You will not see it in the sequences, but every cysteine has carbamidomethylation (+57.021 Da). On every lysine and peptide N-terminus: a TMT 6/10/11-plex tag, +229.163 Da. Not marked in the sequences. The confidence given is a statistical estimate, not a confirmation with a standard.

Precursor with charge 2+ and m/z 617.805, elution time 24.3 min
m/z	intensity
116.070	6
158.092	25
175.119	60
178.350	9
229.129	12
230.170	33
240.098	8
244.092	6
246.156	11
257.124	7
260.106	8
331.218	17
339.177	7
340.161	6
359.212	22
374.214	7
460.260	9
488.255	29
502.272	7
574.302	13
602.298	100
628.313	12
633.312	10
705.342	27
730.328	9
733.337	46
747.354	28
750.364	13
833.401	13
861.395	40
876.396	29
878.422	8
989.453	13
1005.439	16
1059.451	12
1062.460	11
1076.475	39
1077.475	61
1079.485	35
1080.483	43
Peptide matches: {"EENMQQAR": 0.99}
Elemental formula: C46[13C]4H84N15[15N]O18S; Theoretical neutral mass: 1233.5975 Da; Intensity explained: 67%; Bond coverage: 7 of 7; Precursor neutral mass: 1233.595 Da; Residues the ladder does not order: none
Explained peaks:
- 602.298: b3
- 175.119: y1
- 733.337: b4
- 861.395: b5
- 230.170: tag ion
- 876.396: y7
- 488.255: b2
- 747.354: y6
- 705.342: a4
- 158.092: y1-NH3
- 359.212: b1
- 331.218: a1
- 833.401: a5
- 574.302: a3
- 989.453: b6
- 229.129: y2-NH3
- 246.156: y2
- 633.312: y5
- 730.328: y6-NH3
- 460.260: a2
- 260.106: int. MQ
- 502.272: y4
- 374.214: y3
- 257.124: int. QQ
- 244.092: int. EN

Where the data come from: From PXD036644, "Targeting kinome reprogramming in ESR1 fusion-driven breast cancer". The study's record names Homo sapiens and Mus musculus. Conditions of this sample: material: patient-derived xenograft tumor; clinical group: ER-positive breast cancer; fraction: 04. Enzyme: trypsin. Note that the data were acquired on LTQ Orbitrap with HCD fragmentation.